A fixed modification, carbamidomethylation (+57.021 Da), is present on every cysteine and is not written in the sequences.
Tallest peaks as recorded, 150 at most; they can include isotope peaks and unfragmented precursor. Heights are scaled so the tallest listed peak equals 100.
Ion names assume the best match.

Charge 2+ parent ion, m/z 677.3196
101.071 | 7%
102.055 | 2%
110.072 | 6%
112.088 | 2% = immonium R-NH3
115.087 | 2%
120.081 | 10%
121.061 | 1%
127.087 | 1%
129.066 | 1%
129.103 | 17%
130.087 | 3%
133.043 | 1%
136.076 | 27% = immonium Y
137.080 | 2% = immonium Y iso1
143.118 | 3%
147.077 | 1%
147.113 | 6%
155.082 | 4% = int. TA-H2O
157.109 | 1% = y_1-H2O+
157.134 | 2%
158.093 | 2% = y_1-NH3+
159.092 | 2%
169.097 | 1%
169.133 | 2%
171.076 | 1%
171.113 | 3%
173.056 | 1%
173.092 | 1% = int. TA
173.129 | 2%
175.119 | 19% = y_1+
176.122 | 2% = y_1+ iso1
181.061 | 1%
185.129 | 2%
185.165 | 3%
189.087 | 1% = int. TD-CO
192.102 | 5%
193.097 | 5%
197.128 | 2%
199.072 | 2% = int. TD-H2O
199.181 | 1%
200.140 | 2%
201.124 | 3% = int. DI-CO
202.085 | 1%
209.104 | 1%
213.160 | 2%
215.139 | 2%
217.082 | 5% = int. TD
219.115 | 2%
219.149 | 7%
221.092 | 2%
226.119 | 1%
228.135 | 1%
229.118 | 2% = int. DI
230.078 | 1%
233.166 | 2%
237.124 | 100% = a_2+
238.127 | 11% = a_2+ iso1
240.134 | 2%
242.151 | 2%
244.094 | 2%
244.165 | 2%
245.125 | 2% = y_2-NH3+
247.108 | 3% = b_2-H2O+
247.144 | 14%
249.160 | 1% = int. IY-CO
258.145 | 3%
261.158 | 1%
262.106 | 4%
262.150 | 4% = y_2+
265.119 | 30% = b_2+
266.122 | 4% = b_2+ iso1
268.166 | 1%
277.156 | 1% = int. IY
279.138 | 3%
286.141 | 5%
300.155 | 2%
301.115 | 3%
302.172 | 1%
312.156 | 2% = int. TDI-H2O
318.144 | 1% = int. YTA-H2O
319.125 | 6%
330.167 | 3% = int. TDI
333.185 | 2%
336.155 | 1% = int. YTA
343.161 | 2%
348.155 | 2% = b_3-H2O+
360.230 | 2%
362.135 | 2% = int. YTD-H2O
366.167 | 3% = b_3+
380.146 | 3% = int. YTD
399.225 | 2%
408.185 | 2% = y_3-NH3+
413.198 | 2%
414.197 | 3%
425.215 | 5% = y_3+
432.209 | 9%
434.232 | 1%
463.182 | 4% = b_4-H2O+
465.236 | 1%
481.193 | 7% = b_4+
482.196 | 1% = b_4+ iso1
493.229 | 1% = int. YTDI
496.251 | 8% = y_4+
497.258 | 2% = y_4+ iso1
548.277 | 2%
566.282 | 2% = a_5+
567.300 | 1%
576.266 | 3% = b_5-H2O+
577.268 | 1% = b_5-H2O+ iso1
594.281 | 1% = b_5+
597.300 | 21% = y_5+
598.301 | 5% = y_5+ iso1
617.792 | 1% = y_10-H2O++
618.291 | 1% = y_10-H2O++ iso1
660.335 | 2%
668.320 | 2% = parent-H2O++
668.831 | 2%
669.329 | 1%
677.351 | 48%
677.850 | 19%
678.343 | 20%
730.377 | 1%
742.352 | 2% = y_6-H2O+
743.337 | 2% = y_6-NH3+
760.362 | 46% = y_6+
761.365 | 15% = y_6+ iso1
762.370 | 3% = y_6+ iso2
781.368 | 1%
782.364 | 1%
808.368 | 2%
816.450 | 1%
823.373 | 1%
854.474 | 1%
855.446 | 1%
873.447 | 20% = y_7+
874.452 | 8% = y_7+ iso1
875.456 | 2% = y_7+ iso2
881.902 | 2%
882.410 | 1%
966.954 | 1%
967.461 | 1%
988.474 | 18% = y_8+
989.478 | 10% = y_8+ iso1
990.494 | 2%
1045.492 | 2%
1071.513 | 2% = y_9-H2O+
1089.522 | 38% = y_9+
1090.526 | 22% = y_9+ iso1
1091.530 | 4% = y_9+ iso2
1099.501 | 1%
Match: TYTDIYTAYSR - 0.99
Theoretical neutral mass: 1352.6248 Da; Error: -0.1 ppm; Matched intensity: 62%; Backbone bonds with an ion: 9 of 10; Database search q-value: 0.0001; Protein: DNA methylase N-4/N-6 (Moth_0639, Q2RKS2); Residues: 721-731; Protein's organism: Moorella thermoacetica; Neutral mass: 1352.625 Da; Residues the ladder does not order: T1-Y2

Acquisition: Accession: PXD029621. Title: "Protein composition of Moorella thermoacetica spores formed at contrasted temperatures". The sample was sourced from Moorella thermoacetica ATCC 39073. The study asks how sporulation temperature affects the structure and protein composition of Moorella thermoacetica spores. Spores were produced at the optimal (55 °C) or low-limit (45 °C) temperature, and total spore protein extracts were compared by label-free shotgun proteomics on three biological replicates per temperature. The sample: strain: ATCC 39073; material: spores; treatment: sporulation at 55 °C; medium: meat liver agar; extract: total spore protein extract. Peptides were produced with trypsin as the protease. Instrument = Exactive Plus; fragmentation = HCD.